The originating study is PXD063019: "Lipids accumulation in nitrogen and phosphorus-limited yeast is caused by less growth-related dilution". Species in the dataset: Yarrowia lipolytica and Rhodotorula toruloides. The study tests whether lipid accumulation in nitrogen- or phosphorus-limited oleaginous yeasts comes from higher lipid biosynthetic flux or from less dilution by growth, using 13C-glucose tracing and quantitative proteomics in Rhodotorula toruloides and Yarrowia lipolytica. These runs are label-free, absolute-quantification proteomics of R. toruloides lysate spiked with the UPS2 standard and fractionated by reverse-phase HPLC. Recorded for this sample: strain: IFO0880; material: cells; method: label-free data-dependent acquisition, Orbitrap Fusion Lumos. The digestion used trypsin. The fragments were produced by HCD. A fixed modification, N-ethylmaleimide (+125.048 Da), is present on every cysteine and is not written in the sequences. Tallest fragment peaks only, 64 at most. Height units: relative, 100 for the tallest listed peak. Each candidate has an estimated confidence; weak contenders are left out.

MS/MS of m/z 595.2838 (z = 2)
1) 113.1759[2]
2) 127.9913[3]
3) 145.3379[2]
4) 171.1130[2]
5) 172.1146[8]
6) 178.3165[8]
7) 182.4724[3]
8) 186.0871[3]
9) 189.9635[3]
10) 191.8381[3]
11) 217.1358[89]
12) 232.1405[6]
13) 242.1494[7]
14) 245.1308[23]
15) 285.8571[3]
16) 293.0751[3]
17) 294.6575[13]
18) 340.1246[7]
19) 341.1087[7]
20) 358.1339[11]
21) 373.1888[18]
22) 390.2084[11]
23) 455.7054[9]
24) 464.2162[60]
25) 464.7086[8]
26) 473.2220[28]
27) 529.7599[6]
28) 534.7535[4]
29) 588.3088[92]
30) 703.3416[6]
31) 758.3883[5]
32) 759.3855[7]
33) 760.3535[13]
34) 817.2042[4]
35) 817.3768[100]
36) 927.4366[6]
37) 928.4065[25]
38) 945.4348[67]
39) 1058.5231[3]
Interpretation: MLQGGDPTGTGR - good, 95%; else MIQGGDPTGTGR - speculative, 5%
Mass alone cannot separate the I and L versions.
Molecular formula: C47H80N16O18S
Monoisotopic mass: 1188.5557 Da
Intensity explained: 87%
Backbone bonds with an ion: 8 of 11
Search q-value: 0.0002
Measured neutral mass: 1188.553 Da
Order not shown by the fragments: P7-T8, G9-T10, G11-R12
Matched peaks for the first candidate:
mz,ion
232.1405,y2
390.2084,y4
588.3088,y6
294.6575,y6²⁺
703.3416,y7
760.3535,y8
817.3768,y9
945.4348,y10
473.2220,y10²⁺
1058.5231,y11
529.7599,y11²⁺
245.1308,b2
373.1888,b3
928.4065,y10-NH3
464.2162,y10-H2O²⁺
464.7086,y10-NH3²⁺
217.1358,a2
186.0871,internal QG
242.1494,internal LQ
358.1339,internal QGGD